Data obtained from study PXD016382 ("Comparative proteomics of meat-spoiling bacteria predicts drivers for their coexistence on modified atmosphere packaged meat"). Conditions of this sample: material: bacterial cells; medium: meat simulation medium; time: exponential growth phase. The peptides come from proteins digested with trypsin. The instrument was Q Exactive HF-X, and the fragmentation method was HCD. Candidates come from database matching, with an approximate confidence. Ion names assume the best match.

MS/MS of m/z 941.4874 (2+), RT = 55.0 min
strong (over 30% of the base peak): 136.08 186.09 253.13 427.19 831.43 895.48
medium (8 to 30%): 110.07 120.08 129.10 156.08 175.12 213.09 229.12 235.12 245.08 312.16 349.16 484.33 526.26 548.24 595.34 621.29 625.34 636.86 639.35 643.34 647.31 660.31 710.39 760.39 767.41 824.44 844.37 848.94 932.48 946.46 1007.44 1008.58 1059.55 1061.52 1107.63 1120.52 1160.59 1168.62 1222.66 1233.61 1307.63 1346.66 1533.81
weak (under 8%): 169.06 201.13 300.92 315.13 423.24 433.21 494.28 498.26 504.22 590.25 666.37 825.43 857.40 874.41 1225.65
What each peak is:
y1 +H: 156.08
y2 +P: 253.13
y4 +GI: 423.24
y5 +A: 494.28
y7 +AT: 666.37
y8 +T: 767.41
y9 +G: 824.44
y10 +A: 895.48
y12 +VI: 1107.63
y13 +D: 1222.66
y16 +PDV: 1533.81
y17(2+) +Y: 848.94
b2 +AN: 186.09
b3 +Y: 349.16
b6 +PDV: 660.31
b8 +DV: 874.41
y2-18: 235.12
b2-17: 169.06
precursor-18(2+): 932.48
int(PD): 213.09
int(PDV): 312.16
int(PDVD): 427.19
int(PDVDV): 526.26
int(PDVDVI): 639.35
imm. H: 110.07
imm. Y: 136.08
Candidates: {"ANYPDVDVIAGTATAGIPH": 0.99}
Modified residues: none | Formula: C83H128N22O28 | Mass error: +17.7 ppm | Matched intensity: 54% | Bond coverage: 13 of 18 | From protein: Orotate phosphoribosyltransferase (pyrE, A0A1D2LXV8) | Order not fixed by the main ion series: A1-N2, P4-V6, A13-T14, G16-I17